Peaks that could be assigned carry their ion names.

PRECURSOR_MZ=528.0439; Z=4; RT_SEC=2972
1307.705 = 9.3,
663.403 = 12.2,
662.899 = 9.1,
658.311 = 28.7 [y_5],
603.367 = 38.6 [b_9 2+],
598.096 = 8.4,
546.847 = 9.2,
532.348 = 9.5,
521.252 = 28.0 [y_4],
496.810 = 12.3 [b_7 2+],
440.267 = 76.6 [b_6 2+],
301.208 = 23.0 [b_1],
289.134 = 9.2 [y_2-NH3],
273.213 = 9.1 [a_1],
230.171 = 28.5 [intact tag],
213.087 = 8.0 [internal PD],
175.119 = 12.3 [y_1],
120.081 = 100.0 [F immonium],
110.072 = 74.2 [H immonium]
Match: [+229.1629]-APIRPDIVNFVHTNMR
Confidence: 0.90
PTMs: a TMT 6/10/11-plex tag on the N-terminus; Calculated monoisotopic mass: 2108.1516 Da; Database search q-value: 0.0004; Protein's organism: Danio rerio; Precursor neutral mass: 2108.146 Da

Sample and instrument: The sample originates from Danio rerio. The sample: material: testis; time: 21 days exposure. The digestion used trypsin. The instrument used was Q Exactive.